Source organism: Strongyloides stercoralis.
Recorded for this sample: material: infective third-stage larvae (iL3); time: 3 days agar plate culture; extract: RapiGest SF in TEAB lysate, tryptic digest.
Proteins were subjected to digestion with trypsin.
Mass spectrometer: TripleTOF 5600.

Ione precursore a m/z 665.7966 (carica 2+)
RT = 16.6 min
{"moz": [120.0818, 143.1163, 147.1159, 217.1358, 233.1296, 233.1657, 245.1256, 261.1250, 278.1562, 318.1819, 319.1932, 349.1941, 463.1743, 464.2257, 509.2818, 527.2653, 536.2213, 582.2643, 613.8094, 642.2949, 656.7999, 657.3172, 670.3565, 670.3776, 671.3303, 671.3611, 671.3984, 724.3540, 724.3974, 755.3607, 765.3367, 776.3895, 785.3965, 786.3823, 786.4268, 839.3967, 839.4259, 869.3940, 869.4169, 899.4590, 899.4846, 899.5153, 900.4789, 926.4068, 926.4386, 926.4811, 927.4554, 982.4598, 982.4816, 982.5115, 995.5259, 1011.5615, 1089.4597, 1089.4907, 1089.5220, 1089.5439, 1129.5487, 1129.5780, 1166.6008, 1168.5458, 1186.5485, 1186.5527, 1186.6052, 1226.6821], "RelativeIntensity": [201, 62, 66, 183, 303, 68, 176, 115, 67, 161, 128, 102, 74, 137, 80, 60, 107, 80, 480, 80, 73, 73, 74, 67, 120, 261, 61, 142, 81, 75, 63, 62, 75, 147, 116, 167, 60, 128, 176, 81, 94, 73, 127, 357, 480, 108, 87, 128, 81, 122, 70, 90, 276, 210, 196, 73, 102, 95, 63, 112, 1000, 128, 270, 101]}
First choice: GSPYSDFLDAMK
Conf.: 0.90
Theoretical neutral mass: 1329.5911 Da
Precursor mass error: -9.4 ppm
Matched intensity: 29%
Bond coverage: 8 of 11
Protein's organism: Strongyloides stercoralis
Precursor neutral mass: 1329.579 Da
Order taken from the database: G1-S2, D6-L8
Peak assignments:
120.0818	imm F
147.1159	y1
261.1250	y2-NH3
278.1562	y2
349.1941	y3
464.2257	y4
656.7999	p-H2O^2
839.3967	y7
926.4386	y8
1089.4907	y9
1168.5458	y10-H2O
1186.5485	y10